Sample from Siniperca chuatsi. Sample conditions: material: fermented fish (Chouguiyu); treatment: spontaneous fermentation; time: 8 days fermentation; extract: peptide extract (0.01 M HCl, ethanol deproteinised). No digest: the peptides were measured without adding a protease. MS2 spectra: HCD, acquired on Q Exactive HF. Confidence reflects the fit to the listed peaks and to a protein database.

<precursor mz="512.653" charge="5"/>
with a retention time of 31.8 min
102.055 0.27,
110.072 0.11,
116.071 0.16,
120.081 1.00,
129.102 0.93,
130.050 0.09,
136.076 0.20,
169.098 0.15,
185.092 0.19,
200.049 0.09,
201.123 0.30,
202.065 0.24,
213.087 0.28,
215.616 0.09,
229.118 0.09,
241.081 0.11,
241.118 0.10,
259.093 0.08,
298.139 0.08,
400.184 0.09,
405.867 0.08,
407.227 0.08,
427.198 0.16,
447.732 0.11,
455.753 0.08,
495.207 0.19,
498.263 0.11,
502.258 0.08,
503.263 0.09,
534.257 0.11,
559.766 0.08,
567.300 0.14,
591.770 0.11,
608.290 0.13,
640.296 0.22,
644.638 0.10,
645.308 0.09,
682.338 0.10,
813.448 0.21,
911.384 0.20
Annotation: y(9)^2+ (534.26), y(10)^2+ +D (591.77), y(11)^2+ +P (640.30), y(11)^3+ (427.20), b(9)^2+ (567.30), y(9)-CH4SO^2+ (502.26), y(10)-CH4SO^2+ (559.77), E immonium (102.06), H immonium (110.07), F immonium (120.08), Y immonium (136.08)
Suggested sequence: KLNYKVEEEFPDLSKHNNHM[+15.9949]A
Posterior probability: 0.60